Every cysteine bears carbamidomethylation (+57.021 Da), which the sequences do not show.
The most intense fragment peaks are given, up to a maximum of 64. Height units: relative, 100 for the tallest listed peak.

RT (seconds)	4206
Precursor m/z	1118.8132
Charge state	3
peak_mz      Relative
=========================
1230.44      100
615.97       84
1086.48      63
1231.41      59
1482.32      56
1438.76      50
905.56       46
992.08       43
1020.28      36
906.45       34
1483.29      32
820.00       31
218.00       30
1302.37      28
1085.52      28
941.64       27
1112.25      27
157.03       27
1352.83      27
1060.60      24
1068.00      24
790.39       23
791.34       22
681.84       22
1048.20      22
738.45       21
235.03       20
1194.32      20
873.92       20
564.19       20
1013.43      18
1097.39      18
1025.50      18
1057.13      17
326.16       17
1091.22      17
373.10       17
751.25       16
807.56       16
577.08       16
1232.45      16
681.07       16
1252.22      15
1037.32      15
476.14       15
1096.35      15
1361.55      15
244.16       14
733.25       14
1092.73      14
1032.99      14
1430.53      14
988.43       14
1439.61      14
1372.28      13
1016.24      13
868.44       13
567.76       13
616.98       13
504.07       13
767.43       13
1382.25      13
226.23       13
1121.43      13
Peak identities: 1230.44 (y11+); 615.97 (y11++); 1231.41 (y11+ iso1); 1482.32 (y27++); 1438.76 (y26++); 905.56 (y8+); 992.08 (y18++); 1020.28 (y9+); 218.00 (y2+); 1302.37 (y23++); 941.64 (y17++); 157.03 (b2+); 1352.83 (y24++); 790.39 (y7+); 1194.32 (y21++); 1057.13 (y19++); 373.10 (b4-H2O+); 751.25 (b8+); 1252.22 (y22++); 476.14 (y4+); 1096.35 (b11-H2O+); 1361.55 (y12+); 244.16 (b3+); 733.25 (b8-H2O+); 988.43 (b19-H2O++); 1121.43 (y20++)
Interpretation: GVSM[Oxidation]SDGTTDFQETAGDYN[Deamidated]MPIDDSKVEEAK
Confidence: 60%
Could also be: GVSM[Oxidation]SDGTTDFQ[Deamidated]ETAGDYNMPIDDSKVEEAK (prob. 15%); GVSM[Oxidation]SDGTTDFQETAGDYNMPIDDSKVEEAK with an M+1 precursor (prob. 10%); other (prob. 15%)
Species: Filifactor alocis

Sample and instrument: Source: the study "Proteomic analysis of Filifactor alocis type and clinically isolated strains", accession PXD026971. Species sampled: Filifactor alocis. Sample conditions: material: cells; medium: fastidious anaerobe agar; time: 3 days; extract: tryptic digest (PreOmics iST). Cleavage enzyme: trypsin. Data were collected with HCD fragmentation on Orbitrap Fusion. Fragments were measured at unit resolution, so match them within 0.5 m/z.